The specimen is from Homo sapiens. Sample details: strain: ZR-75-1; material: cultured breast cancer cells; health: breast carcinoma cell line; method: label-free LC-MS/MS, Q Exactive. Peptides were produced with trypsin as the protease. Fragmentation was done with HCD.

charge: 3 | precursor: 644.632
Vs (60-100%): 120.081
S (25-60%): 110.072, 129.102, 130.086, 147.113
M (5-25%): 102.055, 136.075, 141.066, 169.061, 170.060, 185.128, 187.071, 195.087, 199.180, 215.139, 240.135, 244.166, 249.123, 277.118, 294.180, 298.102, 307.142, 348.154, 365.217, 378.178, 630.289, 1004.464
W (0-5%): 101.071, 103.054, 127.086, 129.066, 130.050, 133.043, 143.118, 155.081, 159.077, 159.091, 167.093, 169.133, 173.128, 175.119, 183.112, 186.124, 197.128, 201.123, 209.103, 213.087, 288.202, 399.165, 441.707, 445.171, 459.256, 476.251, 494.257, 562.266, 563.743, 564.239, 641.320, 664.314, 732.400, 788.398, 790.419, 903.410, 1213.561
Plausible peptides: {"EGEFEKAHTDFFEAFK": "secure, 99%"}
Monoisotopic mass: 1930.8737 Da | From protein: COP9 signalosome complex subunit 2 (COPS2, P61201) | Location: 248-263 | Organism: Homo sapiens | Neutral mass: 1930.874 Da
Peaks accounted for: 120.081 [immonium F], 129.102 [y1-H2O], 110.072 [immonium H], 147.113 [y1], 130.086 [y1-NH3], 102.055 [a1], 169.061 [b2-H2O], 277.118 [internal EF], 294.180 [y2], 249.123 [internal EF-CO], 187.071 [b2], 365.217 [y3], 298.102 [b3-H2O], 348.154 [internal FEA], 1004.464 [y8], 209.103 [internal AH], 788.398 [y6], 445.171 [b4-H2O], 564.239 [b10-NH3++], 563.743 [b10-H2O++], 562.266 [y9-H2O++], 494.257 [y4], 183.112 [y3++], 476.251 [y4-H2O], 903.410 [y7], 159.077 [a2], 641.320 [y5]